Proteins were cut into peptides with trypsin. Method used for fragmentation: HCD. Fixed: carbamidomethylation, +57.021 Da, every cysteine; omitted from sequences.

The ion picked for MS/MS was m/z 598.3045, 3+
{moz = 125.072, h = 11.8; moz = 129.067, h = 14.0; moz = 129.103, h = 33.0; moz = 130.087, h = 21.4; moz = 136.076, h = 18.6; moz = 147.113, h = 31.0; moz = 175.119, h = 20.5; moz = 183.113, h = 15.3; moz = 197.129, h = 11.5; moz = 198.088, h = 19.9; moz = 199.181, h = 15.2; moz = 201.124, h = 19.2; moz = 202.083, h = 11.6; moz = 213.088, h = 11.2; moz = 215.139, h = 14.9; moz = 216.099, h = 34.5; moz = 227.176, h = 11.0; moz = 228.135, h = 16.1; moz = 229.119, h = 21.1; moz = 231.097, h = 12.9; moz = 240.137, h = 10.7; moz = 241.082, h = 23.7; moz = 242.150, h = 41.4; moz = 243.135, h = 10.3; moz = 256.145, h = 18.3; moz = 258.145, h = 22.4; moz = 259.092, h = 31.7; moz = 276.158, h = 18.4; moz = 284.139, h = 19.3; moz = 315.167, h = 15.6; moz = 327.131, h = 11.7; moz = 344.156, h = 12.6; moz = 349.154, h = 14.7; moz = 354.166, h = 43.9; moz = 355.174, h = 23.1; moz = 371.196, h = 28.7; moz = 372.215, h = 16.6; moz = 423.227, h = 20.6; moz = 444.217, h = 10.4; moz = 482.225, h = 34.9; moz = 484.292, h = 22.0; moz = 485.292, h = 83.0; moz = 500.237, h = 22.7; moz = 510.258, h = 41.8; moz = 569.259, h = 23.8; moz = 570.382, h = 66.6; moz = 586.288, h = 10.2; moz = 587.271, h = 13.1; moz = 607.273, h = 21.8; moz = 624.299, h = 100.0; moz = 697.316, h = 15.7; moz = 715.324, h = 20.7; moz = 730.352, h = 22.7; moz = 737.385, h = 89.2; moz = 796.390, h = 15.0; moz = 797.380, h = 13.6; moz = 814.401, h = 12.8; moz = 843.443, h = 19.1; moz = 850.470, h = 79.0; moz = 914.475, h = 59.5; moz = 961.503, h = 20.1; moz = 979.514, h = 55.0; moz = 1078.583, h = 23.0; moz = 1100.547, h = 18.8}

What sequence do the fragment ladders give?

In neutral form, the 3+ precursor at m/z 598.3045 has a mass of 1791.892 Da.

y ladder, read from the C-terminal end, beginning with water plus a proton (19.018):
y1 147.113: +128.095 = K
y2 276.158: +129.045 = E
y3 423.227: +147.069 = F
y4 510.258: +87.031 = S
y5 624.299: +114.041 = N
y6 737.385: +113.086 = L/I
y7 850.470: +113.085 = L/I
y8 979.514: +129.044 = E
y9 1078.583: +99.069 = V
The whole peptide (MH+) lies 714.32 above the last y ion, matching residues left unassigned

From a start of one proton (1.007), the b ions read from the N-terminal end:
b2 259.092: +258.085 = maybe E + E
b4 500.237: +241.145 = tentatively L/I + Q, order unknown
b5 587.271: +87.034 = S
b6 715.324: +128.053 = Q
b7 814.401: +99.077 = V

From these steps alone: <258.085><241.145>SQVELLNSFEK. L stands for leucine or isoleucine, which have the same mass.

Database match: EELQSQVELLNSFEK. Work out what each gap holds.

258.085 = EE (calculated 258.085)
241.145 = LQ (calculated 241.143)
The whole peptide comes to 1791.889 Da, against 1791.892 measured.

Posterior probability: 99%
What each peak is: 624.30 -> y5 | 737.39 -> y6 | 850.47 -> y7 | 979.51 -> y8 | 354.17 -> b3-H2O | 510.26 -> y4 | 242.15 -> int(LQ) | 482.23 -> b4-H2O | 216.10 -> int(QS) | 129.10 -> y1-H2O | 259.09 -> b2 | 147.11 -> y1 | 371.20 -> int(ELQ) | 569.26 -> b5-H2O | 241.08 -> b2-H2O | 1078.58 -> y9 | 500.24 -> b4 | 258.15 -> y2-H2O | 607.27 -> y5-NH3 | 130.09 -> y1-NH3 | 229.12 -> int(VE) | 715.32 -> b6 | 423.23 -> y3 | 961.50 -> y8-H2O | 198.09 -> int(QS-H2O) | 201.12 -> int(VE-CO) | 276.16 -> y2 | 228.14 -> int(QV) | 697.32 -> b6-H2O | 315.17 -> int(SQV) | 199.18 -> int(LL-CO) | 796.39 -> b7-H2O | 215.14 -> int(EL-CO) | 349.15 -> int(NSF) | 797.38 -> b7-NH3 | 587.27 -> b5 | 231.10 -> a2 | 814.40 -> b7 | 344.16 -> int(QSQ) | 202.08 -> int(NS) | 227.18 -> int(LL) | 243.14 -> int(EL)